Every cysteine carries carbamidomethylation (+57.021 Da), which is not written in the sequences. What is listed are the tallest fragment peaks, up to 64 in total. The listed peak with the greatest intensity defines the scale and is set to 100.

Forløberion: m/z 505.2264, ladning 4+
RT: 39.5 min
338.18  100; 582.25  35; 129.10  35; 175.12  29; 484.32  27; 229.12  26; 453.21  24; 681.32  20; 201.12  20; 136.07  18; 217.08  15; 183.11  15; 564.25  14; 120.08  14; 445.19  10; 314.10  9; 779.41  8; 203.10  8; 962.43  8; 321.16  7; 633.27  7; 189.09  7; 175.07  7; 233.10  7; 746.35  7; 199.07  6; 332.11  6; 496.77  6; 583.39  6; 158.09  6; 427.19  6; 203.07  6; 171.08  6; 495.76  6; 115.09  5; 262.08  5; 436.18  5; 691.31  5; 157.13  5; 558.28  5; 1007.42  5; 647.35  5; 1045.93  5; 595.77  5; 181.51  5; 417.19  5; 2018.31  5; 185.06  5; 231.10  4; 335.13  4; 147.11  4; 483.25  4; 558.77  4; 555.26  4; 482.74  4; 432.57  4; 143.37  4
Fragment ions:
m/z 136.07: imm Y
m/z 158.09: y(1)-NH3
m/z 175.07: DS-CO internal
m/z 175.12: y(1)
m/z 185.06: DS-H2O internal
m/z 189.09: SE-CO internal
m/z 201.12: a(2)
m/z 203.07: DS internal
m/z 217.08: SE internal
m/z 229.12: b(2)
m/z 262.08: NM[+15.9949] internal
m/z 321.16: y(2)-NH3
m/z 338.18: y(2)
m/z 427.19: b(4)-H2O
m/z 436.18: y(3)-NH3
m/z 445.19: b(4)
m/z 453.21: y(3)
m/z 558.28: b(5)
m/z 564.25: y(4)-H2O
m/z 582.25: y(4)
m/z 595.77: b(10)(2+)
m/z 681.32: y(5)
Proposed peptide: LDSELKNM[+15.9949]QDM[+15.9949]VEDYR, confident, 99%
Calculated mass: 2016.8769 Da | Precursor error: -0.2 ppm | Bond coverage: 9 of 15 | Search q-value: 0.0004 | Source protein: Keratin, type II cytoskeletal 1 (KRT1, P04264) | Position in protein: 252-267 | Organism: Homo sapiens | Order taken from the database: L1-D2, S3-E4, K6-D10

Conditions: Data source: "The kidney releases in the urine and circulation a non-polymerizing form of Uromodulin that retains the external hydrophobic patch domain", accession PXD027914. organism=Homo sapiens. The sample: material: urine; method: Orbitrap Exploris 480, FAIMS 3 compensation voltages, 180 min gradient. Peptides were produced with trypsin as the protease. How were the ions fragmented? By HCD.